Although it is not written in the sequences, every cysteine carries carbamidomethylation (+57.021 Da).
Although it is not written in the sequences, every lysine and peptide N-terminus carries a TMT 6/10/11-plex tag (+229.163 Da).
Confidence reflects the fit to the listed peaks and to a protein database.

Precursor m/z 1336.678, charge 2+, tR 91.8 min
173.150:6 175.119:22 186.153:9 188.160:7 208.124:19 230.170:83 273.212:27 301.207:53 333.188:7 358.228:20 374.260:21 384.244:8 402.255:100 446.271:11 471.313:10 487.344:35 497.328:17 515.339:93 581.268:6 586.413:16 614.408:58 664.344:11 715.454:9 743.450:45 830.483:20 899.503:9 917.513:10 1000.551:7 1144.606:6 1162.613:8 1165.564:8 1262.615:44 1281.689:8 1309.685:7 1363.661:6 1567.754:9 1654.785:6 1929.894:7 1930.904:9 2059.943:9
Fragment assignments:
  175.119 y1 +R
  333.188 y3 +AS
  446.271 y4 +I
  664.344 y6 +SM
  1165.564 y13
  1262.615 y14 +P
  1363.661 y15 +T
  1567.754 y17 +GF
  1654.785 y18 +S
  1929.894 y21 +SST
  301.207 b1 +A
  402.255 b2 +T
  515.339 b3 +L
  614.408 b4 +V
  743.450 b5 +E
  830.483 b6 +S
  917.513 b7 +S
  1162.613 b10 +TSG
  1309.685 b11 +F
  384.244 b2-H2O
  497.328 b3-H2O
  899.503 b7-H2O
  1000.551 b8-H2O
  1144.606 b10-H2O
  273.212 a1
  374.260 a2
  487.344 a3
  586.413 a4
  715.454 a5
  1281.689 a11
  230.170 cleaved tag
  1930.904 y21 isotope
Hits:
  ATLVESSTSGFTPGGGGSSVSMIASR, confident, 99%
Elemental formula: C109[13C]4H187N30[15N]O41S
Calculated monoisotopic mass: 2671.3326 Da
Matched intensity: 90%
Backbone bonds with an ion: 17 of 25
Taxon: Homo sapiens
Measured neutral mass: 2671.341 Da

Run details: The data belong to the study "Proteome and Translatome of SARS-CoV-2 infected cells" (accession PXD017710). Sample from Homo sapiens. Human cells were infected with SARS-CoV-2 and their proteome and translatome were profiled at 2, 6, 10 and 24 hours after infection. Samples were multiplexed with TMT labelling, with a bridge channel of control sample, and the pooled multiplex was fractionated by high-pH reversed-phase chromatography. Sample conditions: run type: fraction series; material: cells; fraction: 6. The protein sample was treated with trypsin for digestion. Data were collected with HCD fragmentation on Q Exactive HF.